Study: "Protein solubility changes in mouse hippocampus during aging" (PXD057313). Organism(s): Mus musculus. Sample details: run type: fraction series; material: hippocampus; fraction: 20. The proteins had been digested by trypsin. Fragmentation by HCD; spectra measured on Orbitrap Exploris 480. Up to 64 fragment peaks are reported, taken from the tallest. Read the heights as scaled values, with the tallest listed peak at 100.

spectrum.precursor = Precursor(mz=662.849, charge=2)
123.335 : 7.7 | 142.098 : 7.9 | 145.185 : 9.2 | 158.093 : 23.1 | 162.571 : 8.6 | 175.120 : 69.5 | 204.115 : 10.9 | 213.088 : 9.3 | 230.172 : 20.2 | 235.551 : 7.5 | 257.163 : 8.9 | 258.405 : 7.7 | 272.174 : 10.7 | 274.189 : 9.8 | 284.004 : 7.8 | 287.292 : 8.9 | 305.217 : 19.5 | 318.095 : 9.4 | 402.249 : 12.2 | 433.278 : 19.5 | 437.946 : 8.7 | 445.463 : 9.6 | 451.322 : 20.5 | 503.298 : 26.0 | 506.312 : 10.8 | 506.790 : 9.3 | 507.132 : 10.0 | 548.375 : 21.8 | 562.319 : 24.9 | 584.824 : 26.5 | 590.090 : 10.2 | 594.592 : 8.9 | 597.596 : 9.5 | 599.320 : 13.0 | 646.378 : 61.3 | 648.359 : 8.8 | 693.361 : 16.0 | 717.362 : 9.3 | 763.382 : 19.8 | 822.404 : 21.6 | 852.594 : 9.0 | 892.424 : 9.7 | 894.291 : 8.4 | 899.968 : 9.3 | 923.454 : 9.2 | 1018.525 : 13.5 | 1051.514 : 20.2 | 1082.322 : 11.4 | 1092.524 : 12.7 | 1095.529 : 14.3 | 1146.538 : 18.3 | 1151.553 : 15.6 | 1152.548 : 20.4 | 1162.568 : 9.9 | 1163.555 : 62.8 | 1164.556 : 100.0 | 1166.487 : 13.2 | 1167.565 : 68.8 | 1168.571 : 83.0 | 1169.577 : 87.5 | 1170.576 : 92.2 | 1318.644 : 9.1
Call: [TMTpro]-QEMETQVR (very strong, 99%)
Modifications: a TMTpro tag on the N-terminus | Formula: C48[13C]7H94N14[15N]2O19S | Theoretical neutral mass: 1323.6777 Da | Matched intensity: 23% | From protein: Huntingtin-interacting protein 1-related protein (Hip1r, Q9JKY5) | Taxon: Mus musculus | Measured neutral mass: 1323.683 Da | Order taken from the database: none
Annotation: 175.120 (y1) | 274.189 (y2) | 402.249 (y3) | 503.298 (y4) | 763.382 (y6) | 892.424 (y7) | 433.278 (b1) | 562.319 (b2) | 693.361 (b3) | 822.404 (b4) | 923.454 (b5) | 1051.514 (b6) | 158.093 (y1-NH3) | 257.163 (y2-NH3) | 305.217 (cleaved tag)